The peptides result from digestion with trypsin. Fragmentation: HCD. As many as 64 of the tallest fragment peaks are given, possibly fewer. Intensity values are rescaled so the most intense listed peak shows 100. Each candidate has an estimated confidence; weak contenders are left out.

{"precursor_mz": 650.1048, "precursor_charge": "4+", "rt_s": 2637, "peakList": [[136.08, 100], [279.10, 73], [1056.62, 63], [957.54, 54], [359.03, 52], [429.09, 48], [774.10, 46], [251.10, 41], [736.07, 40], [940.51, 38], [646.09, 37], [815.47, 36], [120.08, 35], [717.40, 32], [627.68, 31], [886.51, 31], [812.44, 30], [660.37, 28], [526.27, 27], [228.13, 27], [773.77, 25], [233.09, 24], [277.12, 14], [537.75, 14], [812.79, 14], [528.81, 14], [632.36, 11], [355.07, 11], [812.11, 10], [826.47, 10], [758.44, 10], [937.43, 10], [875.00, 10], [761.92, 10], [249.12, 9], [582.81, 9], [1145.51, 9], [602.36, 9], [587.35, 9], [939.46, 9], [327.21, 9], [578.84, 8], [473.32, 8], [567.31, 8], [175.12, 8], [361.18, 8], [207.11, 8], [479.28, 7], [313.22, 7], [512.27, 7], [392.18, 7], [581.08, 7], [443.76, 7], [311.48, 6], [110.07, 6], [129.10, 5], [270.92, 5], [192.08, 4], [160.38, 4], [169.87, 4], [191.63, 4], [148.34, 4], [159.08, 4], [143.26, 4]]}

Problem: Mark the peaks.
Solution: {"y1": 175.12, "y4": 473.32, "y5": 602.36, "y8": 815.47, "y9": 886.51, "y9++": 443.76, "y10": 957.54, "y10++": 479.28, "y11": 1056.62, "y11++": 528.81, "y17++": 875.00, "y18++": 940.51, "y19+++": 660.37, "y22+++": 736.07, "y23+++": 773.77, "y24+++": 812.11, "b2": 279.10, "b3": 392.18, "a2": 251.10, "LGG internal": 228.13, "imm. H": 110.07, "imm. Y": 136.08, "y23+++ iso1": 774.10}

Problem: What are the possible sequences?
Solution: YDLGGLVMVKDNHVVAAGGVEKAVR
Probability: 0.99
Runners-up: n/a

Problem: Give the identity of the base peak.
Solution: You are looking at imm. Y at m/z 136.08, which corresponds to the immonium ion of tyrosine.

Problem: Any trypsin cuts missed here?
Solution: The peptide has 2, after K10 and K22.

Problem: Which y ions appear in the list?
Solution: y1, y4, y5, y8, y9, y10, y11, y17, y18, y19, y22, y23 and y24.

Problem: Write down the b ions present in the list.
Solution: b2 and b3.